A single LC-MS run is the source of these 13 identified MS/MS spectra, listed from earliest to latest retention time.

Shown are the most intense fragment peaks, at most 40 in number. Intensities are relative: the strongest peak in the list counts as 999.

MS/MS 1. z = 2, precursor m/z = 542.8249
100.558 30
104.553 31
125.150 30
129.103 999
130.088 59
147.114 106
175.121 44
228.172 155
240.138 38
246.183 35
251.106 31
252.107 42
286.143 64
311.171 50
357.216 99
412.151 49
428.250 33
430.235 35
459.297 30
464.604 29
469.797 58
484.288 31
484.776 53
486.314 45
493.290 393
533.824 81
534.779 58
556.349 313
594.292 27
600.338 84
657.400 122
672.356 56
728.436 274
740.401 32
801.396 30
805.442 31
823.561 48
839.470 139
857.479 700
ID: VKEATPGGVVK, confident, 99%
Chemical formula: C48H85N13O15
Share of listed intensity explained: 82%
Backbone bonds with an ion: 9 of 10
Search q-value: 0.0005
Order taken from the database: none
Fragment matches:
| m/z | ion |
|---|---|
| 129.103 | y1-H2O |
| 130.088 | y1-NH3 |
| 147.114 | y1 |
| 228.172 | b2 |
| 246.183 | y2 |
| 311.171 | int PGGV |
| 357.216 | b3 |
| 428.250 | b4 |
| 430.235 | int KEAT |
| 459.297 | y5 |
| 484.288 | y10-H2O^2 |
| 484.776 | y10-NH3^2 |
| 493.290 | y10^2 |
| 533.824 | precursor-H2O^2 |
| 556.349 | y6 |
| 657.400 | y7 |
| 728.436 | y8 |
| 740.401 | b8 |
| 839.470 | b9 |
| 857.479 | y9 |

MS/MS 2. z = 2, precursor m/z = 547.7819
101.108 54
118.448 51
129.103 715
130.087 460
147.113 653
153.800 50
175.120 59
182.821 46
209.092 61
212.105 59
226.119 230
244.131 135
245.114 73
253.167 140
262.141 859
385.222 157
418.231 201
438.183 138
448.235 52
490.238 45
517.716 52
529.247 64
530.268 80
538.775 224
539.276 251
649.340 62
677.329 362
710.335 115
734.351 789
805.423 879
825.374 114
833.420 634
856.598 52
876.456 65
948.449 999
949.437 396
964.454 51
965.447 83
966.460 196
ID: IRDYEGVDK, confident, 99%
Chemical formula: C47H75N13O17
Share of listed intensity explained: 81%
Backbone bonds with an ion: 6 of 8
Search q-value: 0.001
From protein: Iron-containing alcohol dehydrogenase (GFC01_00315, A0A6N7IMC2)
Position in protein: 121-129
Order taken from the database: I1-R2, Y4-E5
Fragment matches:
| m/z | ion |
|---|---|
| 101.108 | immonium K |
| 129.103 | y1-H2O |
| 130.087 | y1-NH3 |
| 147.113 | y1 |
| 244.131 | y2-H2O |
| 245.114 | y2-NH3 |
| 253.167 | b2-NH3 |
| 262.141 | y2 |
| 385.222 | b3 |
| 418.231 | y4 |
| 538.775 | precursor-H2O^2 |
| 539.276 | precursor-H2O^2 iso1 |
| 677.329 | b5 |
| 710.335 | y6 |
| 734.351 | b6 |
| 805.423 | a7 |
| 825.374 | y7 |
| 833.420 | b7 |
| 948.449 | b8 |

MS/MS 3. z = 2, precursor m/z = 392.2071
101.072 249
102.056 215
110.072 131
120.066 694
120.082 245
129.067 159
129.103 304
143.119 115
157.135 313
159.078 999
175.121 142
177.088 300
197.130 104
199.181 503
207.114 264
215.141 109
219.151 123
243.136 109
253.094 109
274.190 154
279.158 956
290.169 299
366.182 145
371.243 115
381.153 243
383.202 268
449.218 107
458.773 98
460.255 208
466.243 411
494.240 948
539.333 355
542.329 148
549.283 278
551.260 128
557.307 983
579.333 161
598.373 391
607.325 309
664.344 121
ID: GADHLIGT, confident, 98%
Chemical formula: C33H54N10O12
Share of listed intensity explained: 47%
Backbone bonds with an ion: 5 of 7
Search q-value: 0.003
From protein: Anaerobic selenocysteine-containing dehydrogenase (SAMN02745219_01130, A0A1M6E7A2)
Position in protein: 50-57
Order taken from the database: G1-A2, D3-H4
Fragment matches:
| m/z | ion |
|---|---|
| 101.072 | a2 |
| 102.056 | y1-H2O |
| 110.072 | immonium H |
| 120.066 | y1 |
| 129.067 | b2 |
| 159.078 | y2-H2O |
| 177.088 | y2 |
| 253.094 | int DH |
| 290.169 | y3 |
| 366.182 | int DHL |
| 381.153 | b4 |
| 383.202 | precursor-H2O^2 |
| 466.243 | a5 |
| 494.240 | b5 |
| 607.325 | b6 |
| 664.344 | b7 |

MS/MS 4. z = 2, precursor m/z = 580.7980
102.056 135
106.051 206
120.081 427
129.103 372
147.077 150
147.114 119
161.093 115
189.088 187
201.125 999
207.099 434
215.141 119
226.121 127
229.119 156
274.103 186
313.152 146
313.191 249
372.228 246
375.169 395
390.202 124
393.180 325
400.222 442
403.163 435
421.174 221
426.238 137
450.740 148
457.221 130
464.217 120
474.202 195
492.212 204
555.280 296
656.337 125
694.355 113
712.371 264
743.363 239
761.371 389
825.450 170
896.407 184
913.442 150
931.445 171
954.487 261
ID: DKGVPNTLETS, confident, 99%
Chemical formula: C48H81N13O20
Share of listed intensity explained: 39%
Backbone bonds with an ion: 5 of 10
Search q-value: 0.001
From protein: Acyl-CoA dehydrogenase (GFC01_05690, A0A6N7IPD0)
Position in protein: 307-317
Order taken from the database: D1-V4, P5-T7
Fragment matches:
| m/z | ion |
|---|---|
| 102.056 | immonium E |
| 106.051 | y1 |
| 189.088 | y2-H2O |
| 207.099 | y2 |
| 226.121 | b2-H2O |
| 313.152 | int PNT |
| 372.228 | a4 |
| 400.222 | b4 |
| 426.238 | int PNTL |
| 555.280 | int PNTLE |
| 694.355 | b7-H2O |
| 712.371 | b7 |
| 743.363 | y7-H2O |
| 761.371 | y7 |
| 825.450 | b8 |
| 954.487 | b9 |

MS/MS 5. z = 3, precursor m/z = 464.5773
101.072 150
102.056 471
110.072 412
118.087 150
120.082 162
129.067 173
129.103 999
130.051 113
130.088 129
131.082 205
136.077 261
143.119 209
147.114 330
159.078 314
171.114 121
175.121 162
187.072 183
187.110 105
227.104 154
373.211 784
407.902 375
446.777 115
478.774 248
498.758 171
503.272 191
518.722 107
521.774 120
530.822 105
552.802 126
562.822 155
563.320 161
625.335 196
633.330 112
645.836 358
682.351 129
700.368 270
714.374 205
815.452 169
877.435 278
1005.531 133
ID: TGEVKFEEVPEK, confident, 99%
Chemical formula: C62H98N14O22
Share of listed intensity explained: 49%
Backbone bonds with an ion: 7 of 11
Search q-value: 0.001
From protein: Aldehyde:ferredoxin oxidoreductase (SAMN02745219_01163, A0A1M6EA57)
Position in protein: 12-23
Order taken from the database: F6-V9, P10-E11
Fragment matches:
| m/z | ion |
|---|---|
| 102.056 | immonium E |
| 120.082 | immonium F |
| 129.103 | y1-H2O |
| 130.088 | y1-NH3 |
| 131.082 | a2 |
| 147.114 | y1 |
| 159.078 | b2 |
| 187.110 | y3^2 |
| 373.211 | y3 |
| 503.272 | y8^2 |
| 552.802 | y9^2 |
| 645.836 | y11^2 |
| 877.435 | y7 |
| 1005.531 | y8 |

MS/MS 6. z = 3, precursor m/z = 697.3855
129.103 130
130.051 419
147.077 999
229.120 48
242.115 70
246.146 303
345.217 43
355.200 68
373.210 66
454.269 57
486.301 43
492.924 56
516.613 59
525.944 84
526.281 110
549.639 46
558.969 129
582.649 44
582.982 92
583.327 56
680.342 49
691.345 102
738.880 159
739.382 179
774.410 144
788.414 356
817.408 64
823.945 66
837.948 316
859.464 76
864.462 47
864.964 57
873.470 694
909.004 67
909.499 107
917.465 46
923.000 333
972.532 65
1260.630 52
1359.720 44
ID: ASTILSKDHLESHGVVAVVQ, probable, 90%
Chemical formula: C91H152N26O30
Share of listed intensity explained: 72%
Backbone bonds with an ion: 7 of 19
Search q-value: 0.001
From protein: Heterodisulfide reductase subunit A (SAMN02745219_00967, A0A1M6DM15)
Position in protein: 903-922
Order taken from the database: A1-I4, L5-G14
Fragment matches:
| m/z | ion |
|---|---|
| 130.051 | y1-NH3 |
| 147.077 | y1 |
| 229.120 | y2-NH3 |
| 242.115 | b3-H2O |
| 246.146 | y2 |
| 345.217 | y3 |
| 355.200 | b4-H2O |
| 373.210 | b4 |
| 738.880 | b14^2 |
| 739.382 | b14^2 iso1 |
| 788.414 | b15^2 |
| 837.948 | b16^2 |
| 859.464 | y16^2 |
| 864.462 | b17-H2O^2 |
| 864.964 | b17-H2O^2 iso1 |
| 873.470 | b17^2 |
| 923.000 | b18^2 |
| 972.532 | b19^2 |

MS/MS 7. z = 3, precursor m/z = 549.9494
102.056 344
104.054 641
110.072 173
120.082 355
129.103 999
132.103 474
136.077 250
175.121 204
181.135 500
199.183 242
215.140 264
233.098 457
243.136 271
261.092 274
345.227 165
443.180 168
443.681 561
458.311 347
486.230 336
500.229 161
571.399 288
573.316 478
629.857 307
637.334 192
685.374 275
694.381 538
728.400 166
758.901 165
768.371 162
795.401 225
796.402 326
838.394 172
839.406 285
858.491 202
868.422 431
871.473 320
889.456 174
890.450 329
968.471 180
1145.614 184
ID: MEELSDEDKLIVAR, confident, 99%
Chemical formula: C69H118N18O26S
Share of listed intensity explained: 37%
Backbone bonds with an ion: 8 of 13
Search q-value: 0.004
Order taken from the database: S5-K9, V12-A13
Fragment matches:
| m/z | ion |
|---|---|
| 102.056 | immonium E |
| 104.054 | immonium M |
| 175.121 | y1 |
| 233.098 | a2 |
| 261.092 | b2 |
| 345.227 | y3 |
| 458.311 | y4 |
| 571.399 | y5 |
| 573.316 | y10^2 |
| 629.857 | y11^2 |
| 685.374 | y12-H2O^2 |
| 694.381 | y12^2 |
| 758.901 | y13^2 |
| 1145.614 | y10 |

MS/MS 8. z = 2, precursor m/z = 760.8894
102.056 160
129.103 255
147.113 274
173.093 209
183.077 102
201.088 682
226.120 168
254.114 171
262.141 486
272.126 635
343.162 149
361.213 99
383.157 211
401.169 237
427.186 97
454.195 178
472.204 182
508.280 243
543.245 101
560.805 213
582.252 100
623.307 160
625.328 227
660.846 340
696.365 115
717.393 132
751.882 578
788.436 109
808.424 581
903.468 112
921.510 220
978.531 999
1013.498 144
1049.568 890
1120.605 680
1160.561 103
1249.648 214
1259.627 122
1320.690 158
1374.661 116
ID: EAAEAAGLGKDFVDK, confident, 99%
Chemical formula: C66H105N17O24
Share of listed intensity explained: 94%
Backbone bonds with an ion: 13 of 14
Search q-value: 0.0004
Order taken from the database: G9-K10
Fragment matches:
| m/z | ion |
|---|---|
| 102.056 | a1 |
| 129.103 | y1-H2O |
| 147.113 | y1 |
| 173.093 | a2 |
| 183.077 | b2-H2O |
| 201.088 | b2 |
| 254.114 | b3-H2O |
| 262.141 | y2 |
| 272.126 | b3 |
| 343.162 | int AAEA |
| 361.213 | y3 |
| 383.157 | b4-H2O |
| 401.169 | b4 |
| 454.195 | b5-H2O |
| 472.204 | b5 |
| 508.280 | y4 |
| 543.245 | b6 |
| 560.805 | y11^2 |
| 582.252 | b7-H2O |
| 623.307 | y5 |
| 625.328 | y12^2 |
| 660.846 | y13^2 |
| 696.365 | y14^2 |
| 751.882 | precursor-H2O^2 |
| 808.424 | y7 |
| 921.510 | y8 |
| 978.531 | y9 |
| 1013.498 | b11 |
| 1049.568 | y10 |
| 1120.605 | y11 |
| 1160.561 | b12 |
| 1249.648 | y12 |
| 1259.627 | b13 |
| 1320.690 | y13 |
| 1374.661 | b14 |

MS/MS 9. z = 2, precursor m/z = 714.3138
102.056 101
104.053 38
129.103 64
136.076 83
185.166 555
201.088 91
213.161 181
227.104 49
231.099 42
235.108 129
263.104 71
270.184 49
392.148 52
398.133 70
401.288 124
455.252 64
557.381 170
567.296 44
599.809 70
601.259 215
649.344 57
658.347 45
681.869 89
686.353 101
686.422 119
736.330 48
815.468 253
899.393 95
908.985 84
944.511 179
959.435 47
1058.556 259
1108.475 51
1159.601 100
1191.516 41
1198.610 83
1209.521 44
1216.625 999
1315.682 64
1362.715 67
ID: EGNDLYREMTEA, probable, 90%
Chemical formula: C58H90N16O24S
Share of listed intensity explained: 14%
Backbone bonds with an ion: 4 of 11
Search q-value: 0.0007
Order taken from the database: E1-L5, R7-M9, E11-A12
Fragment matches:
| m/z | ion |
|---|---|
| 102.056 | a1 |
| 104.053 | immonium M |
| 136.076 | immonium Y |
| 201.088 | y2-H2O |
| 398.133 | b4-H2O |
| 736.330 | y6 |
| 899.393 | y7 |
| 959.435 | b8-H2O |
| 1108.475 | b9 |
| 1191.516 | b10-H2O |
| 1209.521 | b10 |

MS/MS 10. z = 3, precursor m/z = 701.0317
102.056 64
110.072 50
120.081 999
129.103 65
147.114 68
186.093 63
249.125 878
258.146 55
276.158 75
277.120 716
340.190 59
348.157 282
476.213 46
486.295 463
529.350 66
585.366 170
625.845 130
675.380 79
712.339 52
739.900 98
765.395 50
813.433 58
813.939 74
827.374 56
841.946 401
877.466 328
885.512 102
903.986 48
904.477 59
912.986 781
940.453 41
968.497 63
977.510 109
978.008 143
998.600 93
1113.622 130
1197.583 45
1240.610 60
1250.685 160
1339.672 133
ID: FEAAGFEVHDLGKDVPLEK, confident, 99%
Chemical formula: C96H145N23O30
Share of listed intensity explained: 92%
Backbone bonds with an ion: 15 of 18
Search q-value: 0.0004
Order taken from the database: G12-D14, P16-L17
Fragment matches:
| m/z | ion |
|---|---|
| 102.056 | immonium E |
| 110.072 | immonium H |
| 120.081 | immonium F |
| 129.103 | y1-H2O |
| 147.114 | y1 |
| 249.125 | a2 |
| 258.146 | y2-H2O |
| 276.158 | y2 |
| 277.120 | b2 |
| 340.190 | int PLE |
| 348.157 | b3 |
| 476.213 | b5 |
| 486.295 | y4 |
| 585.366 | y5 |
| 625.845 | y11^2 |
| 675.380 | y12^2 |
| 739.900 | y13^2 |
| 813.433 | y14^2 |
| 813.939 | y14^2 iso1 |
| 841.946 | y15^2 |
| 877.466 | y16^2 |
| 885.512 | y8 |
| 903.986 | y17-H2O^2 |
| 904.477 | y17-NH3^2 |
| 912.986 | y17^2 |
| 968.497 | y18-H2O^2 |
| 977.510 | y18^2 |
| 978.008 | y18^2 iso1 |
| 998.600 | y9 |
| 1113.622 | y10 |
| 1250.685 | y11 |

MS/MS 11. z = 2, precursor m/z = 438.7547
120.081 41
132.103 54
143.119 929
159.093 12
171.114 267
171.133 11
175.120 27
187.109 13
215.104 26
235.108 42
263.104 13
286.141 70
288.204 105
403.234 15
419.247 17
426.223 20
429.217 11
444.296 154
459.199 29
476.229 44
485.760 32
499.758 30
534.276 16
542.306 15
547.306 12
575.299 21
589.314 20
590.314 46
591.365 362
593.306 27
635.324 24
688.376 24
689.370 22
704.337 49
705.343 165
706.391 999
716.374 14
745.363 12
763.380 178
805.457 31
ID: AVDFGRVL, confident, 98%
Chemical formula: C40H65N11O11
Share of listed intensity explained: 78%
Backbone bonds with an ion: 5 of 7
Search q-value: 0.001
Order taken from the database: G5-V7
Fragment matches:
| m/z | ion |
|---|---|
| 120.081 | immonium F |
| 132.103 | y1 |
| 143.119 | a2 |
| 171.114 | b2 |
| 187.109 | int VD-CO |
| 215.104 | int VD |
| 235.108 | int DF-CO |
| 263.104 | int DF |
| 286.141 | b3 |
| 403.234 | y7^2 |
| 444.296 | y4 |
| 476.229 | int DFGR |
| 591.365 | y5 |
| 688.376 | y6-H2O |
| 689.370 | y6-NH3 |
| 706.391 | y6 |
| 805.457 | y7 |

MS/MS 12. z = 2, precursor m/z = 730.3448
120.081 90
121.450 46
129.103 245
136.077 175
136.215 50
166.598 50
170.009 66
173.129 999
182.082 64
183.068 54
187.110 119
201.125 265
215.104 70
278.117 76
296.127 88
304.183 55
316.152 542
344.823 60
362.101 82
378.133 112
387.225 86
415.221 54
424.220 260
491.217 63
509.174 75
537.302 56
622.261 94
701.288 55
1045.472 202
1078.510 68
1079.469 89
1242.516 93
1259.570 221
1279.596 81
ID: SIDVMDDFLKNY, confident, 99%
Chemical formula: C65H98N14O22S
Share of listed intensity explained: 77%
Backbone bonds with an ion: 7 of 11
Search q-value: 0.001
From protein: Uncharacterized protein (SAMN02745219_03056, A0A1M6L4V5)
Position in protein: 85-96
Order taken from the database: S1-I2, M5-F8
Fragment matches:
| m/z | ion |
|---|---|
| 120.081 | immonium F |
| 136.077 | immonium Y |
| 173.129 | a2 |
| 182.082 | y1 |
| 187.110 | int DV-CO |
| 201.125 | b2 |
| 215.104 | int DV |
| 278.117 | y2-H2O |
| 296.127 | y2 |
| 316.152 | b3 |
| 362.101 | int MDD |
| 378.133 | int DDF |
| 387.225 | a4 |
| 415.221 | b4 |
| 424.220 | y3 |
| 491.217 | int DDFL |
| 509.174 | int MDDF |
| 537.302 | y4 |
| 1045.472 | y8 |
| 1259.570 | y10 |

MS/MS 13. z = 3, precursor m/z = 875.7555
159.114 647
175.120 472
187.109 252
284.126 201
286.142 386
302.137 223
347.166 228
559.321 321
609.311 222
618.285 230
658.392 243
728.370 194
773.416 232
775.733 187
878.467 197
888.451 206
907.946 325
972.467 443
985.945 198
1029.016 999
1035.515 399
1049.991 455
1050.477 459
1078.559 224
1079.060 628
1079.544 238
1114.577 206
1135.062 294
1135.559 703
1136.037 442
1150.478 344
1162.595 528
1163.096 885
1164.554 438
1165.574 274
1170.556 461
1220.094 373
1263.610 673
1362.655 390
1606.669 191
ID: GEVAGIEEDGGNLVVEFDDVLVGDR and a sodium ion in place of a proton (+21.982 Da), position not fixed by the fragments, probable, 90%
From protein: Putative adenylylsulfate reductase-associated electron transfer protein QmoB (SAMN02745219_03060, A0A1M6L585)
Position in protein: 367-391
Fragment matches:
| m/z | ion |
|---|---|
| 175.120 | y1 |
| 286.142 | b3 |
| 347.166 | y3 |
| 559.321 | y5 |
| 658.392 | y6 |
| 773.416 | y7 |
| 888.451 | y8 |
| 1035.515 | y9 |
| 1049.991 | y19^2 |
| 1150.478 | b12 |
| 1164.554 | y10 |
| 1170.556 | y22^2 |
| 1220.094 | y23^2 |
| 1263.610 | y11 |

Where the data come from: Source organism: Desulfofundulus sp. TPOSR. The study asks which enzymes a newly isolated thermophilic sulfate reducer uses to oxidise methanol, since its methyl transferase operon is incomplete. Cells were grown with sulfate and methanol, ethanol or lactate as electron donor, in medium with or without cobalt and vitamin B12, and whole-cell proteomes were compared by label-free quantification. Conditions of this sample: strain: TPOSR (DSM 110707); genome: GCF_011393055.1; material: cells; treatment: methanol (20 mM) as electron donor; time: mid-exponential phase. Proteins were proteolysed with trypsin. Note that the data were acquired on Orbitrap Exploris 480 with HCD fragmentation.